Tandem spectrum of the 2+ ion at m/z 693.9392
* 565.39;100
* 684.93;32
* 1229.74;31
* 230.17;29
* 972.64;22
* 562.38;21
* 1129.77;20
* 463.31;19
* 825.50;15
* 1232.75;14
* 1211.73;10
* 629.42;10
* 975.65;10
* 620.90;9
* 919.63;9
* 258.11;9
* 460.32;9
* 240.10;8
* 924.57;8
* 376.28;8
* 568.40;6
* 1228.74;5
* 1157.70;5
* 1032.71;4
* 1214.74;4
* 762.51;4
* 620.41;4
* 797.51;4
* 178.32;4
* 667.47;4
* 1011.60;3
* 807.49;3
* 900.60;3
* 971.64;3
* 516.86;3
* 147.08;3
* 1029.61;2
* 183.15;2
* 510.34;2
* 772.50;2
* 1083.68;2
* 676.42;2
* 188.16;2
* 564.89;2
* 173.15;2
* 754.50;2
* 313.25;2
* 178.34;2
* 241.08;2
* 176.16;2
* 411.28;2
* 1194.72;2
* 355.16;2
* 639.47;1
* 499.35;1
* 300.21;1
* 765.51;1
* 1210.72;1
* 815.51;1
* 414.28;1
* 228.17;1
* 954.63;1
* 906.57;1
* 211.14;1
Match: EQPLK[TMT6plex]VSK[TMT6plex]
How sure: 99%
PTMs: a TMT 6/10/11-plex tag on K5 and a TMT 6/10/11-plex tag on K8 | Calculated monoisotopic mass: 1385.8648 Da | Precursor mass error: -0.7 ppm | Matched intensity: 70% | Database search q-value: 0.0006 | Taxon: Bos taurus | Observed mass: 1385.864 Da
What each peak is:
* 565.39;100 [y6²⁺]
* 684.93;32 [prec-H2O²⁺]
* 1229.74;31 [none]
* 230.17;29 [tag ion]
* 972.64;22 [none]
* 562.38;21 [y3]
* 1129.77;20 [y6]
* 463.31;19 [y2]
* 825.50;15 [b5]
* 1232.75;14 [none]
* 1211.73;10 [none]
* 629.42;10 [y7²⁺]
* 975.65;10 [none]
* 620.90;9 [y7-NH3²⁺]
* 919.63;9 [y4]
* 258.11;9 [b2]
* 460.32;9 [y4²⁺]
* 240.10;8 [b2-H2O]
* 924.57;8 [b6]
* 376.28;8 [y1]
* 568.40;6 [int(PLK[TMT6plex])]
* 1228.74;5 [none]
* 1157.70;5 [none]
* 1032.71;4 [y5]
* 1214.74;4 [none]
* 762.51;4 [none]
* 620.41;4 [y7-H2O²⁺]
* 797.51;4 [a5]
* 178.32;4 [none]
* 667.47;4 [int(PLK[TMT6plex]V)]
* 1011.60;3 [b7]
* 807.49;3 [b5-H2O]
* 900.60;3 [none]
* 971.64;3 [none]
* 516.86;3 [y5²⁺]
* 147.08;3 [none]
* 1029.61;2 [none]
* 183.15;2 [int(PL-CO)]
* 510.34;2 [none]
* 772.50;2 [none]
* 1083.68;2 [none]
* 676.42;2 [none]
* 188.16;2 [none]
* 564.89;2 [none]
* 173.15;2 [none]
* 754.50;2 [int(PLK[TMT6plex]VS)]
* 313.25;2 [none]
* 178.34;2 [none]
* 241.08;2 [b2-NH3]
* 176.16;2 [none]
* 411.28;2 [none]
* 1194.72;2 [none]
* 355.16;2 [b3]
* 639.47;1 [none]
* 499.35;1 [none]
* 300.21;1 [none]
* 765.51;1 [none]
* 1210.72;1 [none]
* 815.51;1 [none]
* 414.28;1 [none]
* 228.17;1 [none]
* 954.63;1 [none]
* 906.57;1 [b6-H2O]
* 211.14;1 [int(PL)]

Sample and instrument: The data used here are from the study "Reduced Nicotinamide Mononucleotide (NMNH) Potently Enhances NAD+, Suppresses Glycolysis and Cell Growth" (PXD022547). Material from Homo sapiens was analysed. Sample details: material: cultured cells. Cleaved with trypsin. Instrument and fragmentation method: Orbitrap Fusion Lumos, HCD.